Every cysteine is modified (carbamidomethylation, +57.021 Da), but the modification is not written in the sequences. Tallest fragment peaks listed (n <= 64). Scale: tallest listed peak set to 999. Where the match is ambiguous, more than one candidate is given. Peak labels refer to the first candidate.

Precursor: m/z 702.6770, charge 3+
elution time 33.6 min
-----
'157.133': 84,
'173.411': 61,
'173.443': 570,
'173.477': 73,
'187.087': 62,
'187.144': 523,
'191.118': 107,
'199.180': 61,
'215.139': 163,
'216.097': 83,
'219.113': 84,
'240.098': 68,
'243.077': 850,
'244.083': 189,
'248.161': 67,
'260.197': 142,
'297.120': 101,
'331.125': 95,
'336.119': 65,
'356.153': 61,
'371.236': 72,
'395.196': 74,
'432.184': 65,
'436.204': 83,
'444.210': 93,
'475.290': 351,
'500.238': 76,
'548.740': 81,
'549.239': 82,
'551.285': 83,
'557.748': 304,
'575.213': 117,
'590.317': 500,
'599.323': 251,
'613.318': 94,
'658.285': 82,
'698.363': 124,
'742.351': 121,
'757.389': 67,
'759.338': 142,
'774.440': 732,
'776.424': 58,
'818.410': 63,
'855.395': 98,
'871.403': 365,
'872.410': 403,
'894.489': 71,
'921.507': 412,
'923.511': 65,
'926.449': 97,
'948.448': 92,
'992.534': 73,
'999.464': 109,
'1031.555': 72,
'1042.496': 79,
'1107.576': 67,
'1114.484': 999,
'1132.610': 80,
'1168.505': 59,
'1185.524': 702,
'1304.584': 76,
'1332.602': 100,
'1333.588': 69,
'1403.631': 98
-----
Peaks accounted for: b8 = 999.464; b8^2 = 500.238; b9 +D = 1114.484; b9^2 = 557.748; b10 +A = 1185.524; b9-H2O^2 = 548.740; b9-NH3^2 = 549.239; b10-NH3 = 1168.505; b15-H2O^2 = 871.403
Plausible peptides:
1. LQKYDSYTDAYNALLDGR	0.60
2. other	0.40

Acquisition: Source species: Fusobacterium nucleatum subsp. nucleatum ATCC 23726. Sample conditions: strain: ATCC 23726. Proteins were proteolysed with trypsin. Data were collected with HCD fragmentation on Orbitrap Fusion.